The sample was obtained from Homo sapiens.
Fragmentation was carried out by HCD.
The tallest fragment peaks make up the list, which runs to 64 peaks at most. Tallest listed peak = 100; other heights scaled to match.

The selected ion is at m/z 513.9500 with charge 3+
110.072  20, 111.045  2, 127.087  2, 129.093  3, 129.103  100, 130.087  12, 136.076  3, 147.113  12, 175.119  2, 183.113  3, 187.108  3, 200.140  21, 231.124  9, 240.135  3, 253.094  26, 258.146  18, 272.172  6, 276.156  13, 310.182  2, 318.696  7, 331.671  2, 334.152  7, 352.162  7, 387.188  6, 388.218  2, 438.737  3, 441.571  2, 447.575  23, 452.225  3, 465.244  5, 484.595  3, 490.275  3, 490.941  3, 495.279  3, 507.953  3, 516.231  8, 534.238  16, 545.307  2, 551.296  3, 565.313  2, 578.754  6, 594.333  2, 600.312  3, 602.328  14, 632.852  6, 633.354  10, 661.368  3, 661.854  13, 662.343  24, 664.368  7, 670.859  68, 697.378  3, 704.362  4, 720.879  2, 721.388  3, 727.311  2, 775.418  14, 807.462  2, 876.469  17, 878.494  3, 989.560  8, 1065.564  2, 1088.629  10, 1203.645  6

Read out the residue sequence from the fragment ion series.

Precursor m/z = 513.9500, charge = 3+, neutral mass = 1538.828 Da.

y ions in order from the C-terminus, measured from water plus a proton (19.018):
y1 147.113: +128.095 = K
y2 276.156: +129.043 = E
y4 534.238: +258.082 = tentatively E + E
y5 662.343: +128.105 = K
y6 775.418: +113.075 = L/I
y7 876.469: +101.051 = T
y8 989.560: +113.091 = L/I
y9 1088.629: +99.069 = V
y10 1203.645: +115.016 = D
The last y ion falls 336.19 short of MH+, which corresponds to an unread stretch

b ladder, starting at 1.007 for a proton, read from the N-terminus:
b2 200.140: +199.133 = a gap, perhaps A + K
b4 452.225: +252.085 = a gap, perhaps D + H
b5 551.296: +99.071 = V
b6 664.368: +113.072 = L/I
b8 878.494: +214.126 = a gap, perhaps L/I + T

The complement of y 1203.645 lies 137.06 from b 200.140: H

Partial sequence: [199.133 Da]HDVLTLK[258.082 Da]EK. Read L as L or I.

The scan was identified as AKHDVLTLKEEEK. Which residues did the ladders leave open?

AK weighs 199.132, for the gap of 199.133.
EE weighs 258.085, for the gap of 258.082.
Whole peptide: calculated 1538.830 Da, measured 1538.828.

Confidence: 90%
What each peak is: y1-H2O = 129.103; y11(2+) = 670.859; int(HD) = 253.094; y5 = 662.343; y11(3+) = 447.575; b2 = 200.140; H immonium = 110.072; y2-H2O = 258.146; y7 = 876.469; y4 = 534.238; y6 = 775.418; y10(2+) = 602.328; y11-H2O(2+) = 661.854; y2 = 276.156; y1 = 147.113; y1-NH3 = 130.087; y9 = 1088.629; y4-H2O = 516.231; y8 = 989.560; b6 = 664.368; int(HDV) = 352.162; b11(2+) = 632.852; y10 = 1203.645; y3-H2O = 387.188; int(HDVL) = 465.244; y7(2+) = 438.737; precursor-H2O(3+) = 507.953; b5 = 551.296; b8 = 878.494; b12(2+) = 697.378; y12(3+) = 490.275; y8(2+) = 495.279; b4 = 452.225; b2-NH3 = 183.113; y6(2+) = 388.218; y5(2+) = 331.671